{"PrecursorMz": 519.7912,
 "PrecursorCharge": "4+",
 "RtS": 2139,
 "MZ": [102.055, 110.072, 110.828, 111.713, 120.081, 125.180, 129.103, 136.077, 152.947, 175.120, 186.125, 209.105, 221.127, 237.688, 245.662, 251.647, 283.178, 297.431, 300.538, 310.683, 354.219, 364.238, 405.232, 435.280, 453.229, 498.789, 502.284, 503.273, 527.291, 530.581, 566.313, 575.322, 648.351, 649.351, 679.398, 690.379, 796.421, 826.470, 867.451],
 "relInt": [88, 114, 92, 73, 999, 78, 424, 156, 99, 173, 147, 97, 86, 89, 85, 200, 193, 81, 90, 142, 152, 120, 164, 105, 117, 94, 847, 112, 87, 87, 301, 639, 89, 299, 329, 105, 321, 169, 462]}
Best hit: LLHAMIFTPGKAFFPVMR (0.99)
Elemental formula: C100H154N24O20S2
Precursor mass error: +6.9 ppm
Bond coverage: 12 of 17
Protein match: Methylenetetrahydrofolate reductase (DEACI_0514, A0A8S0X389)
Peak annotations: imm H at 110.072 | imm F at 120.081 | y1 at 175.120 | internal-GK at 186.125 | internal-HA at 209.105 | y4++ at 251.647 | internal-PGK at 283.178 | b3 at 364.238 | y3 at 405.232 | b4 at 435.280 | internal-LHAM at 453.229 | y4 at 502.284 | b5 at 566.313 | y10++ at 575.322 | internal-PGKAFF at 648.351 | y5 at 649.351 | b6 at 679.398 | y12-H2O++ at 690.379 | y6 at 796.421 | b7 at 826.470 | y7 at 867.451

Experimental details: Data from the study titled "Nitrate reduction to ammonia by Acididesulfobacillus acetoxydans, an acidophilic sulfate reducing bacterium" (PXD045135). The sample material stems from Acididesulfobacillus acetoxydans. Conditions of this sample: strain: DSM 29876; material: cells; medium: anoxic basal medium with glycerol and yeast extract; time: mid-exponential phase; treatment: sulfate as electron acceptor (20 mM sulfate). The digest was prepared with trypsin. Fragmentation was carried out by HCD, with Orbitrap Exploris 480 as the instrument.